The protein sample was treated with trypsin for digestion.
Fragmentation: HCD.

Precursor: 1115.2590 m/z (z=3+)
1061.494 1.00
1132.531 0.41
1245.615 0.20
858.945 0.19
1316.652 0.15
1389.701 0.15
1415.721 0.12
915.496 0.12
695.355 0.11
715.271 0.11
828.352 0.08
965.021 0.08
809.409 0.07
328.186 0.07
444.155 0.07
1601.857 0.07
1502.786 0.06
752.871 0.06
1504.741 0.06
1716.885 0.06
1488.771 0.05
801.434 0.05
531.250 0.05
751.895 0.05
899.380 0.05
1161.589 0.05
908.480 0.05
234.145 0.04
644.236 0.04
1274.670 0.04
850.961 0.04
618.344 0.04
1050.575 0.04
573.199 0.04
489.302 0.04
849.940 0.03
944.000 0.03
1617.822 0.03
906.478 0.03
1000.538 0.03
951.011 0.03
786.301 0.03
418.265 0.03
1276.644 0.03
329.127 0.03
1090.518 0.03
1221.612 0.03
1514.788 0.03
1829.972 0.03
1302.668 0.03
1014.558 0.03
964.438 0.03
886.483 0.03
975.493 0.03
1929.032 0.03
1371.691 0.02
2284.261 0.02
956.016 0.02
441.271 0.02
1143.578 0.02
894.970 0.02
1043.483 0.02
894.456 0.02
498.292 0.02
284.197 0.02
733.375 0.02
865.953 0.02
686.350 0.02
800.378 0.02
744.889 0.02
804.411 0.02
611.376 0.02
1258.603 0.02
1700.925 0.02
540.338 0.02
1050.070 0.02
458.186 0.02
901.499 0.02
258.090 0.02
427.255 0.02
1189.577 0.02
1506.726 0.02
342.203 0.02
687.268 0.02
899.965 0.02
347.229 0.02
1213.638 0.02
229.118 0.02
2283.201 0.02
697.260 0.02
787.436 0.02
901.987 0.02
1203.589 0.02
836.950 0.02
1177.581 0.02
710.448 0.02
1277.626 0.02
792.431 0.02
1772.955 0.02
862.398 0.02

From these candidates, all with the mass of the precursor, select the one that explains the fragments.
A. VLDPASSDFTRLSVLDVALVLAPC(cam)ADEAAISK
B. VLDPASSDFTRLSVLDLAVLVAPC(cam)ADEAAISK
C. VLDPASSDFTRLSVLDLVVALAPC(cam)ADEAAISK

Best fit: C
Matched b and y fragment ions: 27 for A, 27 for B and 31 for C.

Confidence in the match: near certain, 99%
Annotated peaks:
234.15 y2
347.23 y3
418.27 y4
489.30 y5
618.34 y6
733.38 y7
804.41 y8
964.44 y9
1061.49 y10
531.25 y10²⁺
1132.53 y11
1245.62 y12
1316.65 y13
1415.72 y14
1514.79 y15
328.19 b3
1189.58 b11
1302.67 b12
1389.70 b13
695.36 b13²⁺
1488.77 b14
744.89 b14²⁺
1601.86 b15
801.43 b15²⁺
1716.89 b16
858.95 b16²⁺
1829.97 b17
1929.03 b18
965.02 b18²⁺
1014.56 b19²⁺
1050.07 b20²⁺
1043.48 y10-H2O
1371.69 b13-H2O
686.35 b13-H2O²⁺
792.43 b15-H2O²⁺
849.94 b16-H2O²⁺
906.48 b17-H2O²⁺
956.02 b18-H2O²⁺
1161.59 a11
1274.67 a12
229.12 internal LD
258.09 internal PC(cam)
284.20 internal VAL
329.13 internal APC(cam)
342.20 internal LDL
427.26 internal DLVV
441.27 internal VLDL
444.16 internal PC(cam)AD
458.19 internal PASSD
573.20 internal PC(cam)ADE
644.24 internal PC(cam)ADEA
1050.58 b20²⁺ iso1